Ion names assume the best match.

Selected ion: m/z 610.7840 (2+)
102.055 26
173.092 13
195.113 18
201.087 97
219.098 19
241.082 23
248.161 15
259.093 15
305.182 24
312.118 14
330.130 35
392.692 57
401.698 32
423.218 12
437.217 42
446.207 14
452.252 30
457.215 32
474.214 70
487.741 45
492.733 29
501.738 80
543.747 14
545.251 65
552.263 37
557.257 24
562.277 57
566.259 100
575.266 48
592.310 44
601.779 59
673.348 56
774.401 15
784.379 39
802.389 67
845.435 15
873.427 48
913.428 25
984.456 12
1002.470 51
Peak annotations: y2 +EA = 219.098, y10^2 = 575.266, b4 = 474.214, b5 +A = 545.251, b6 +K = 673.348, b7 +E = 802.389, b7^2 = 401.698, b8 +A = 873.427, b8^2 = 437.217, b9 +E = 1002.470, b9^2 = 501.738, b10^2 +E = 566.259, y2-H2O = 201.087, y3-H2O = 330.130, b7-H2O = 784.379, b7-H2O^2 = 392.692, b9-H2O = 984.456, b9-H2O^2 = 492.733, b10-H2O^2 = 557.257, a8 = 845.435, p-H2O^2 = 601.779, internal-EE-H2O = 241.082, internal-EE = 259.093, internal-MDAK = 446.207, Imm-E = 102.055
Peptide call: ARMDAKEAEEA
Match probability: 0.99
Modifications: none
Calculated mass: 1219.5503 Da
Mass error: +2.6 ppm
Intensity explained: 74%
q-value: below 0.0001
Measured neutral mass: 1219.553 Da
Order taken from the database: R2-D4

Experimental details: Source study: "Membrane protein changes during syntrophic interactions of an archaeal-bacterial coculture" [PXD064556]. Species in the dataset: Nitratidesulfovibrio vulgaris str. Hildenborough and Methanococcus maripaludis S2. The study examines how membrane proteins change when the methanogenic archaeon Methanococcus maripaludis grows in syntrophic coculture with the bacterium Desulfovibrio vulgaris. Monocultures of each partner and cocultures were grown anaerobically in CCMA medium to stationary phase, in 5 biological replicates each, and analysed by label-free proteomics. The sample: treatment: monoculture; material: whole cells; medium: CCMA medium, anaerobic, 37 °C; time: stationary phase. The sample was digested using trypsin. These are HCD spectra acquired on Orbitrap Exploris 480.